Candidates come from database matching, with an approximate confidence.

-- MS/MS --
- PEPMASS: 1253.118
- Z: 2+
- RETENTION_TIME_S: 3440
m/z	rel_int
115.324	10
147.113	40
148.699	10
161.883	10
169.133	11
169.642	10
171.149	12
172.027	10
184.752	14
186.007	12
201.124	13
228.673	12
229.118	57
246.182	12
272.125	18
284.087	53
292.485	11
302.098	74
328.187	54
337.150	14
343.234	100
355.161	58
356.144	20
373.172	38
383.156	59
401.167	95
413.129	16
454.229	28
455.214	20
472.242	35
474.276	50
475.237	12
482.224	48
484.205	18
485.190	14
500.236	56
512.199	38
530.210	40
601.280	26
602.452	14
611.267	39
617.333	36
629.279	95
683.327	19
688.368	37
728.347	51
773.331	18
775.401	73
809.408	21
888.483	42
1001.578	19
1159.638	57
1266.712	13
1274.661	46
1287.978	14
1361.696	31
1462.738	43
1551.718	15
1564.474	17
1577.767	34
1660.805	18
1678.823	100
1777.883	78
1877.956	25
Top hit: EGDVVEVVTDTSDGTILSAE[Methyl]MPVK
Confidence: very likely, 90%
Alternatives: none
Modifications: methylation on E20; Elemental formula: C106H177N25O42S; Calculated mass: 2504.2204 Da; Explained intensity: 76%; Backbone bonds with an ion: 20 of 23; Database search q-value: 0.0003; Protein's organism: Prevotella intermedia; Observed mass: 2504.221 Da
Peak assignments:
| m/z | ion |
|---|---|
| 147.113 | y1 |
| 201.124 | internal VT |
| 229.118 | internal VE |
| 246.182 | y2 |
| 272.125 | internal GDV |
| 284.087 | b3-H2O |
| 302.098 | b3 |
| 328.187 | internal VVE |
| 343.234 | y3 |
| 373.172 | a4 |
| 383.156 | b4-H2O |
| 401.167 | b4 |
| 472.242 | a5 |
| 474.276 | y4 |
| 482.224 | b5-H2O |
| 500.236 | b5 |
| 601.280 | a6 |
| 611.267 | b6-H2O |
| 617.333 | y5 |
| 629.279 | b6 |
| 688.368 | y6 |
| 728.347 | b7 |
| 775.401 | y7 |
| 809.408 | b8-H2O |
| 888.483 | y8 |
| 1001.578 | y9 |
| 1159.638 | y11 |
| 1274.661 | y12 |
| 1361.696 | y13 |
| 1462.738 | y14 |
| 1577.767 | y15 |
| 1660.805 | y16-H2O |
| 1678.823 | y16 |
| 1777.883 | y17 |

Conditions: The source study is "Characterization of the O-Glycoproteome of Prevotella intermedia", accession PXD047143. The material is from Prevotella intermedia ATCC 25611 = DSM 20706. Sample conditions: strain: ATCC 25611. Proteins were cut into peptides with trypsin. Instrument: Orbitrap Fusion Lumos.